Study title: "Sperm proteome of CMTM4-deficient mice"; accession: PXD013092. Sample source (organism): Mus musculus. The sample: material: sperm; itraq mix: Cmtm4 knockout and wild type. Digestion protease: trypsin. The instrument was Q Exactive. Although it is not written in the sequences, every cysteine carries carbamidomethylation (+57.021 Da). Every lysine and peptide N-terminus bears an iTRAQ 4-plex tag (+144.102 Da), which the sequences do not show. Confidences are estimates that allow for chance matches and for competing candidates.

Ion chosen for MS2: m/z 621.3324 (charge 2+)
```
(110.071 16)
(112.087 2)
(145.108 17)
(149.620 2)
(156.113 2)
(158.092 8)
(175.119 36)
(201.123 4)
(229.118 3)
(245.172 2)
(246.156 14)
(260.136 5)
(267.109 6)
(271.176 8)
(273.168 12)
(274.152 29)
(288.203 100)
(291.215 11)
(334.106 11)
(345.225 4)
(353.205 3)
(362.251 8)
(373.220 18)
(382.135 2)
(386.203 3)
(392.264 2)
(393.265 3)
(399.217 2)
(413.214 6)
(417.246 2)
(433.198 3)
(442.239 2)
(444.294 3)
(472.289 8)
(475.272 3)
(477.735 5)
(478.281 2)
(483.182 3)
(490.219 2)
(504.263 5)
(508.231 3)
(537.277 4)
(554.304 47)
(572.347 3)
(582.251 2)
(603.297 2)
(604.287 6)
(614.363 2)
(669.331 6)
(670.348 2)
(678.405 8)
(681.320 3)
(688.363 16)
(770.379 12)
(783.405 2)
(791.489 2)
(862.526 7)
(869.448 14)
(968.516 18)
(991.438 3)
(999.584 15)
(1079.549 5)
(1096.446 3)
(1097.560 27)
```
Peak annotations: 288.203 (y2), 554.304 (y4), 175.119 (y1), 274.152 (b1), 373.220 (b2), 968.516 (y8), 145.108 (intact tag), 110.071 (imm(H)), 688.363 (b5), 246.156 (a1), 869.448 (y7), 770.379 (y6), 472.289 (b3), 271.176 (y2-17), 158.092 (y1-17), 267.109 (internal HE), 669.331 (y5), 413.214 (b6^2), 477.735 (b7^2), 345.225 (a2), 201.123 (internal VT), 537.277 (y4-17), 444.294 (a3), 483.182 (internal TDHE), 417.246 (y3), 670.348 (b5-18), 112.087 (imm(R-17)), 382.135 (internal DHE)
Ranked matches:
1. EVVTDHELR, probability 99%
Calculated monoisotopic mass: 1240.6534 Da; Precursor mass error: -2.5 ppm; Explained intensity: 69%; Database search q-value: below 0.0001; Protein: Nuclear pore membrane glycoprotein 210-like (Nup210l, Q9D2F7); Observed mass: 1240.650 Da